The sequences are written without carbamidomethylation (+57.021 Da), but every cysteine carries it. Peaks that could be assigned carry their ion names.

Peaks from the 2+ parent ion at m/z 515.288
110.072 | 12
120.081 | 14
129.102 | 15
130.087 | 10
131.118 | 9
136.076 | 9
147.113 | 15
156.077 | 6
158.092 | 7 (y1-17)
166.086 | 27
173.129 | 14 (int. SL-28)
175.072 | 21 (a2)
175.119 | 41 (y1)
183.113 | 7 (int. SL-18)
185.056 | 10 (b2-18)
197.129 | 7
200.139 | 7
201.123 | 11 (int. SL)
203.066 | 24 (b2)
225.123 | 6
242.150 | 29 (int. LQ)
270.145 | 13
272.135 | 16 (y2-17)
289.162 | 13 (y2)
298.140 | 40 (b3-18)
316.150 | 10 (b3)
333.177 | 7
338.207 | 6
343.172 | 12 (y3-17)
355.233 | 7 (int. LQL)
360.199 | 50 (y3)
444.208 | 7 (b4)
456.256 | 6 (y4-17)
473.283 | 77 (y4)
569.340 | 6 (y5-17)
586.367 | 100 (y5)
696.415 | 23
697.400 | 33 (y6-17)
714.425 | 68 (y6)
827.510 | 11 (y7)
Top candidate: DSLQLLANR
Chance of being right: 99%
Modified residues: none
Monoisotopic mass: 1028.5615 Da
Matched intensity: 77%
Backbone bonds with an ion: 7 of 8
Residues the ladder does not order: D1-S2

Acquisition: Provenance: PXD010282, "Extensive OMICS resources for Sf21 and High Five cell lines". Organisms in this study: Spodoptera frugiperda and Trichoplusia ni. Recorded for this sample: strain: Sf21; material: cells; extract: tryptic peptides, high pH reversed-phase prefractionated; method: MaxQuant Andromeda peak list, HCD FTMS. Digestion was done with trypsin. Charge deconvolution was applied to those fragments whose charge was readable.